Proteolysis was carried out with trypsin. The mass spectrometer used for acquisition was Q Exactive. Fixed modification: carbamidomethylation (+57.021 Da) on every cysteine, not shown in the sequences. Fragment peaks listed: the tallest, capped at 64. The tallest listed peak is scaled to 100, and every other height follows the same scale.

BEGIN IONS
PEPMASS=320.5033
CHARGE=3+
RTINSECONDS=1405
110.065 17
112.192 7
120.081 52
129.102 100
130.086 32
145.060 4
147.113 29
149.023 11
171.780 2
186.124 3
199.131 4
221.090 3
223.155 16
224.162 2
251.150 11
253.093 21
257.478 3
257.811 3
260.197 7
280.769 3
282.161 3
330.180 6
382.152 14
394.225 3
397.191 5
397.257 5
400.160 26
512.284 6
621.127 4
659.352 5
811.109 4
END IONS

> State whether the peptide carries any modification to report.
The answer is no.

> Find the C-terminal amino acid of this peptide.
K (lysine).

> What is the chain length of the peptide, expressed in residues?
8 residues in total.

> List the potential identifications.
DGKFDHIK
ID confidence: very high
Alternative assignments: none found

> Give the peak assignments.
120.08 -> F immonium, 129.10 -> y1-H2O, 130.09 -> y1-NH3, 145.06 -> a2, 147.11 -> y1, 199.13 -> y3++, 260.20 -> y2, 282.16 -> y7+++, 330.18 -> y5++, 394.23 -> y6++, 397.26 -> y3, 400.16 -> internal FDH, 512.28 -> y4, 659.35 -> y5